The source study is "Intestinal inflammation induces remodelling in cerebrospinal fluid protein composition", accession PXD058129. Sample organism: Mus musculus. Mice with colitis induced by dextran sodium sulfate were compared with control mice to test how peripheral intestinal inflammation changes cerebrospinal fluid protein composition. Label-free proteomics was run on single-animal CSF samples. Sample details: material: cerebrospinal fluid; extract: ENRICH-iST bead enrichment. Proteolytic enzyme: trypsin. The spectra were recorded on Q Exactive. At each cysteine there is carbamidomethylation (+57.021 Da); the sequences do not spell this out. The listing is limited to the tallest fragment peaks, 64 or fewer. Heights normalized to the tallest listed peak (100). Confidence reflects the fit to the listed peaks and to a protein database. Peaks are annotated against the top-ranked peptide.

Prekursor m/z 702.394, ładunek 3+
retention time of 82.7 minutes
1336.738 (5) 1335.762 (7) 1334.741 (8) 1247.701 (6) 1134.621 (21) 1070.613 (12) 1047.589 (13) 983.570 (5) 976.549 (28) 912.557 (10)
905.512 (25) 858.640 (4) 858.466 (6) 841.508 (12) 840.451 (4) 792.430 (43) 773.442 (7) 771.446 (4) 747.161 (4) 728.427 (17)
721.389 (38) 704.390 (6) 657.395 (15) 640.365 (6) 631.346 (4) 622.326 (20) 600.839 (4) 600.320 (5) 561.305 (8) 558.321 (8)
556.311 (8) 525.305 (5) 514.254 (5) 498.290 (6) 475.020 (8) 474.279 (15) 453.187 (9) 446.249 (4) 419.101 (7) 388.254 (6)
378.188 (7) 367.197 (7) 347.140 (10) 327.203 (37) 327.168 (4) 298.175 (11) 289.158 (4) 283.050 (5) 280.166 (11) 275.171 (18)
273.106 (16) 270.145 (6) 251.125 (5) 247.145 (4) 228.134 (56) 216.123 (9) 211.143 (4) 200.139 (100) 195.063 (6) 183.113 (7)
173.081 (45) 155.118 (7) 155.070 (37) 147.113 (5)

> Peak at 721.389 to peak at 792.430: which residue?
Between the peaks lies a gap of 71.041, matching alanine (A), for which the residue mass is 71.037.

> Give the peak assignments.
147.113 y1 +K; 275.171 y3 +GA; 388.254 y4 +L; 622.326 y6 +M[Oxidation]S; 721.389 y7 +V; 792.430 y8 +A; 905.512 y9 +L; 976.549 y10 +A; 1047.589 y11 +A; 1134.621 y12 +S; 1247.701 y13 +I; 1334.741 y14 +S; 228.134 b2 +NI; 327.203 b3 +V; 474.279 b4 +F; 561.305 b5 +S; 771.446 b7 +PL; 858.466 b8 +S; 558.321 y6-64; 657.395 y7-64; 728.427 y8-64; 841.508 y9-64; 912.557 y10-64; 840.451 b8-18; 200.139 a2; 211.143 internal PL; 247.145 internal VF; 280.166 internal SPL-18; 298.175 internal SPL; 498.290 internal PLSIS

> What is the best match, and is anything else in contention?
NIVFSPLSISAALAVM[Oxidation]SLGAK (0.99)

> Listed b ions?
b2, b3, b4, b5, b7 and b8.

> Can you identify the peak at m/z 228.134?
The ion observed at m/z 228.134 is b2. It represents the first 2 residues (NI), charge 1+.

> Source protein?
Serine protease inhibitor A3N (Serpina3n, Q91WP6), residues 70 to 90.

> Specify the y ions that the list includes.
y1, y3, y4, y6, y7, y8, y9, y10, y11, y12, y13 and y14.